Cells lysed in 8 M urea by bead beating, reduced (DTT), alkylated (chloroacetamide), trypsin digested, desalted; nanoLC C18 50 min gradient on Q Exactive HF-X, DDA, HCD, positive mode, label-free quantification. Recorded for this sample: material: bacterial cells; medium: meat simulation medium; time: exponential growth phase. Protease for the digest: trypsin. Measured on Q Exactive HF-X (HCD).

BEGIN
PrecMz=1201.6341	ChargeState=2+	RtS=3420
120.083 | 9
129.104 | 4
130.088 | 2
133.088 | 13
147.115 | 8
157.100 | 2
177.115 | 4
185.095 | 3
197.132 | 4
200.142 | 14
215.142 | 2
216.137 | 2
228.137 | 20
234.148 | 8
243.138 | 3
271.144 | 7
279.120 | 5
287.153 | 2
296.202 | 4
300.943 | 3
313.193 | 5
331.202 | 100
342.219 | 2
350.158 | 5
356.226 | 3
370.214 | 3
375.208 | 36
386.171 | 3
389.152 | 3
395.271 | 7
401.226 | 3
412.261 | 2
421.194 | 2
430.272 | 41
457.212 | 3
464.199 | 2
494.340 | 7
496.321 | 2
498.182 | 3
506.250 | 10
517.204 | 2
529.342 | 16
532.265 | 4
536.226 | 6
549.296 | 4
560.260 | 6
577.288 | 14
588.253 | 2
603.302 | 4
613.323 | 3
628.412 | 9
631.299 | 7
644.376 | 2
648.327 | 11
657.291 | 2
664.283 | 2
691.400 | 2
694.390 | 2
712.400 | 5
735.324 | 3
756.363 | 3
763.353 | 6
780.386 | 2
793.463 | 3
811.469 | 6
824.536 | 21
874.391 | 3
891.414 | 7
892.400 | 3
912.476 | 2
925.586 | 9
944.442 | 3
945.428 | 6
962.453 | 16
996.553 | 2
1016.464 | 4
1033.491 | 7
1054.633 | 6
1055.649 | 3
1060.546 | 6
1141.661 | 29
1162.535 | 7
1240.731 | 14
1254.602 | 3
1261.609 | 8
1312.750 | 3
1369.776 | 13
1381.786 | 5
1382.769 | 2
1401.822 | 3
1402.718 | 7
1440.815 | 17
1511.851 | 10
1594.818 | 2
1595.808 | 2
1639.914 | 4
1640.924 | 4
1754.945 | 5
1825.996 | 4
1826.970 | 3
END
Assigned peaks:
  147.115 y1 +K
  234.148 y2 +S
  331.202 y3 +P
  430.272 y4 +V
  529.342 y5 +V
  628.412 y6 +V
  824.536 y8 +PV
  925.586 y9 +T
  1054.633 y10 +E
  1141.661 y11 +S
  1240.731 y12 +V
  1369.776 y13 +E
  1440.815 y14 +A
  1511.851 y15 +A
  1639.914 y16 +Q
  1754.945 y17 +D
  1825.996 y18 +A
  228.137 b2 +NI
  375.208 b3 +F
  506.250 b4 +M
  577.288 b5 +A
  648.327 b6 +A
  763.353 b7 +D
  891.414 b8 +Q
  962.453 b9 +A
  1033.491 b10 +A
  1162.535 b11 +E
  1261.609 b12 +V
  129.104 y1-H2O
  130.088 y1-NH3
  216.137 y2-H2O
  313.193 y3-H2O
  412.261 y4-H2O
  712.400 y14-NH3++
  560.260 b5-NH3
  631.299 b6-NH3
  874.391 b8-NH3
  944.442 b9-H2O
  945.428 b9-NH3
  1016.464 b10-NH3
  200.142 a2
  549.296 a5
  157.100 PS-CO internal
  185.095 PS internal
  197.132 PV internal
  271.144 QAA internal
  279.120 FM internal
  296.202 PVV internal
  350.158 FMA internal
  386.171 AADQ internal
  389.152 MAAD internal
  395.271 PVVV internal
  421.194 FMAA internal
  494.340 PVVVV internal
  120.083 imm(F)
  1640.924 y16 isotope
Peptide: NIFMAADQAAEVSETPVVVVPSK 0.99
Mods: none; Explained intensity: 80%; Backbone bonds with an ion: 20 of 22; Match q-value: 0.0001; Order not fixed by the main ion series: N1-I2, P16-V17